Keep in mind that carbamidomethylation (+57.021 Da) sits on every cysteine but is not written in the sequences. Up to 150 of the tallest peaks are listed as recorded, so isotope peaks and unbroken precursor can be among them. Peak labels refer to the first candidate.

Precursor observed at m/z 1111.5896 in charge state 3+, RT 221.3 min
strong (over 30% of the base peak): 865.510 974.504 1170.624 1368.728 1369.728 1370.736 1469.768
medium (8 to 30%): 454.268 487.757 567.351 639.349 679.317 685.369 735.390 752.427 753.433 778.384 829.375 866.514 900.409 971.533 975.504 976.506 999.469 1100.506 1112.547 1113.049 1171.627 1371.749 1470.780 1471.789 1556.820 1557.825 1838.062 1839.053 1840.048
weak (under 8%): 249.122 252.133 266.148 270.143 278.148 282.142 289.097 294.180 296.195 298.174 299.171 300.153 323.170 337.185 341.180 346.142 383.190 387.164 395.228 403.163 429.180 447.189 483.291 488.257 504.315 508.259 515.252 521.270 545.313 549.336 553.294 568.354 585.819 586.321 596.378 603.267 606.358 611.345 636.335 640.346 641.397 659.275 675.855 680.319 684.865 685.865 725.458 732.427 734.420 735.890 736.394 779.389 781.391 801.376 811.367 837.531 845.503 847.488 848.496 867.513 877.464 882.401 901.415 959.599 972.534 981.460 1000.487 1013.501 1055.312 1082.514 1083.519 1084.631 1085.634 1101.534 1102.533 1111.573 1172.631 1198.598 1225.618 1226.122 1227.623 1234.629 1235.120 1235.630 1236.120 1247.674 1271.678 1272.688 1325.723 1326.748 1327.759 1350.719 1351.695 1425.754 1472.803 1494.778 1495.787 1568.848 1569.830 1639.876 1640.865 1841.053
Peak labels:
mz,ion
679.317,y6
778.384,y7
877.464,y8
974.504,y9
487.757,y9++
1170.624,y11
585.819,y11++
1271.678,y12
636.335,y12++
1368.728,y13
684.865,y13++
1469.768,y14
735.390,y14++
1568.848,y15
1639.876,y16
1234.629,y24++
299.171,b3
639.349,b7
752.427,b8
865.510,b9
1350.719,y13-H2O
1351.695,y13-NH3
675.855,y13-H2O++
1225.618,y24-H2O++
282.142,b3-NH3
734.420,b8-H2O
611.345,a7
252.133,internal-PAT-H2O
270.143,internal-PAT
294.180,internal-PVP
296.195,internal-VPV
298.174,internal-VTP
300.153,internal-TPT
341.180,internal-PATA
346.142,internal-PTM[Oxidation]
383.190,internal-PDGL
395.228,internal-PTPV
447.189,internal-PTM[Oxidation]T
454.268,internal-PATAL
549.336,internal-PVPVVG
553.294,internal-PDGLAV
567.351,internal-PATALL
488.257,y9++ M+1
568.354,internal-PATALL M+1
586.321,y11++ M+1
640.346,b7 M+1
680.319,y6 M+1
685.369,y13++ M+1
685.865,y13++ M+2
735.890,y14++ M+1
736.394,y14++ M+2
753.433,b8 M+1
779.389,y7 M+1
866.514,b9 M+1
867.513,b9 M+2
975.504,y9 M+1
976.506,y9 M+2
1171.627,y11 M+1
1172.631,y11 M+2
1226.122,y24-H2O++ M+1
1272.688,y12 M+1
1369.728,y13 M+1
1370.736,y13 M+2
1371.749,y13 M+3
1470.780,y14 M+1
1471.789,y14 M+2
1472.803,y14 M+3
1640.865,y16 M+1
Putative IDs: {"GQIPATALLPTM[Oxidation]TPDGLAVTPTPVPVVGSQMTR": "very likely"}
Explained intensity: 69% | Backbone bonds with an ion: 14 of 32 | Protein match: Splicing factor U2AF 65 kDa subunit (U2AF2, P26368) | Precursor neutral mass: 3331.747 Da | Order not fixed by the main ion series: G1-I3, P4-A7, P10-L17, P23-V24, G28-R33

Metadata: Sample origin: Homo sapiens. Conditions of this sample: strain: K562; treatment: none (nuclear proteome); extract: nuclear extract, FASP digest; method: label-free, SAX fractionation; fraction: SAX pH 6. Spectra were acquired by HCD fragmentation.